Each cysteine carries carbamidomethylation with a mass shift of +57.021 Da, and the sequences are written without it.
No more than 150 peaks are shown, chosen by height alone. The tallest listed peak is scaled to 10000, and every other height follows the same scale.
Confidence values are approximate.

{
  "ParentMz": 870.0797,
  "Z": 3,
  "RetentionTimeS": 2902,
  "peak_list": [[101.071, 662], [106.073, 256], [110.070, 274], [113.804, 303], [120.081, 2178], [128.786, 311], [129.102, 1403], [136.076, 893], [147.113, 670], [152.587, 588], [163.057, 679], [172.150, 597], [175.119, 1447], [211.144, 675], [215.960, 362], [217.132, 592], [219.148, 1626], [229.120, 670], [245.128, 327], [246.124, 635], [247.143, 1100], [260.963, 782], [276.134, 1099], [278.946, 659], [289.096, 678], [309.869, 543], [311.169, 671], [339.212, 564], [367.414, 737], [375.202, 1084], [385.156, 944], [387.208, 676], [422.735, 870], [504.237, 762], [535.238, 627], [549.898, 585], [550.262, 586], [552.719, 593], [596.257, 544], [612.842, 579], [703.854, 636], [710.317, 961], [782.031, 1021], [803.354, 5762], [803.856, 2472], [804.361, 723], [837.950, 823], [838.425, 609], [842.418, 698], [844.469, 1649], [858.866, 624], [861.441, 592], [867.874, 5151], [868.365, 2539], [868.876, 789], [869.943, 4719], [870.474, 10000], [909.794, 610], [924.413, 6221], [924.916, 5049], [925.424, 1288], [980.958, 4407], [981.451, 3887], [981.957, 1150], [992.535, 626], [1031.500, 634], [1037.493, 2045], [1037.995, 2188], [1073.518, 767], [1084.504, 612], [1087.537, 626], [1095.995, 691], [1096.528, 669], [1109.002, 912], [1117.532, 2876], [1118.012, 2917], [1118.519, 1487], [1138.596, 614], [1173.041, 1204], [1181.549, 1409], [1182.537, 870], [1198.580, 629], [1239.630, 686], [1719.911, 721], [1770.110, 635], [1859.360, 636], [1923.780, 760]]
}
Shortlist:
#1 VFQCLLIEGENCGEDALREAER, probability 0.99
Calculated monoisotopic mass: 2607.2057 Da; Error: +4.4 ppm; Intensity explained: 54%
Peak identities: y(16)++ 924.413; y(14)++ 803.354; y(15)++ 867.874; y(16)++ iso1 924.916; y(17)++ 980.958; y(17)++ iso1 981.451; b(19)++ 1117.532; y(14)++ iso1 803.856; y(18)++ iso1 1037.995; immonium F 120.081; y(18)++ 1037.493; y(7) 844.469; a(2) 219.148; y(1) 175.119; y(20)++ 1181.549; y(16)++ iso2 925.424; y(20)-NH3++ 1173.041; y(17)++ iso2 981.957; b(2) 247.143; FQ internal 276.134; b(3) 375.202; y(12)++ 710.317; b(19)-NH3++ 1109.002; y(7)++ 422.735; y(4) 504.237; y(14)++ iso2 804.361; QC internal 289.096; CLL internal 387.208; immonium Q 101.071; b(4) 535.238; y(15)-H2O++ 858.866; y(2)++ 152.587

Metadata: Experimental condition: run type: standard. Acquired with HCD fragmentation. The peptides are synthetic standards.